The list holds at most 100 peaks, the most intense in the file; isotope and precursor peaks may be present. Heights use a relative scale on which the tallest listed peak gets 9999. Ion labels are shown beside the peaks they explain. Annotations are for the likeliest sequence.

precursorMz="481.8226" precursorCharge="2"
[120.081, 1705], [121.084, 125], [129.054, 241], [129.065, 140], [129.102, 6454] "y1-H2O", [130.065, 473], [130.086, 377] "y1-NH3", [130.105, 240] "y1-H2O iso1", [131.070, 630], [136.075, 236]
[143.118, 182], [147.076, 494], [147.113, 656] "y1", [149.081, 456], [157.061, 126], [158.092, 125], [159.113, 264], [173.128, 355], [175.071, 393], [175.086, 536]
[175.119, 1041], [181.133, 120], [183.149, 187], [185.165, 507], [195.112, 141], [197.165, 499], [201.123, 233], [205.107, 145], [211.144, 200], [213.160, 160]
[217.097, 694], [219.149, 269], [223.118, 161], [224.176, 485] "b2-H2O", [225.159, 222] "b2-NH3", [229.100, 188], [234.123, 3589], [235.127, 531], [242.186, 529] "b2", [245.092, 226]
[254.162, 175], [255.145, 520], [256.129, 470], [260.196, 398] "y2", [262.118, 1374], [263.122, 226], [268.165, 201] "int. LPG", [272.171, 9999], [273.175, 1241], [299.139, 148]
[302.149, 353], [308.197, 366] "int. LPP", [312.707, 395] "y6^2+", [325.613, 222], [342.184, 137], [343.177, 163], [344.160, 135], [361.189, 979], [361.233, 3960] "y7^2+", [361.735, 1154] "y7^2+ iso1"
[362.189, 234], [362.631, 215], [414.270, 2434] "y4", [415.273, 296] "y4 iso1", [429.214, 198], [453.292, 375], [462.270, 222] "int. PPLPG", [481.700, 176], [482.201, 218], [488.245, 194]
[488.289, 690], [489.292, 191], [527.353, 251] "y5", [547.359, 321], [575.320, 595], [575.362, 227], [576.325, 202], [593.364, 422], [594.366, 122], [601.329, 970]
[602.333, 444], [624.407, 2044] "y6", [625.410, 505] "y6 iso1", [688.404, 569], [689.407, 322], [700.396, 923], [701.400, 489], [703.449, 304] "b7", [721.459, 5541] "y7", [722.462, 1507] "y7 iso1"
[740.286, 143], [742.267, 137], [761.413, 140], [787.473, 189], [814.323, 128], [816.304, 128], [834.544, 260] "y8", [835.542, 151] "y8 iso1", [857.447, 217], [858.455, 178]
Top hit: KLPPLPGLK
ID confidence: 0.99
Lower-ranked matches: none
Modifications: none | Calculated mass: 961.6324 Da | Error: -1.9 ppm | Bond coverage: 7 of 8 | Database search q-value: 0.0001 | Stretches of unproven order: P6-G7
Looks chimeric with: NFVITDPR/2 at m/z 481.26, with y1 175.119, b2 262.118, y2 272.171, b3 361.189, y4 488.245, b5 575.320, y5 601.329, y6 700.396

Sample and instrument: Organism of origin: Marchantia polymorpha. Digested with trypsin. Measured on Orbitrap Exploris 480 (HCD).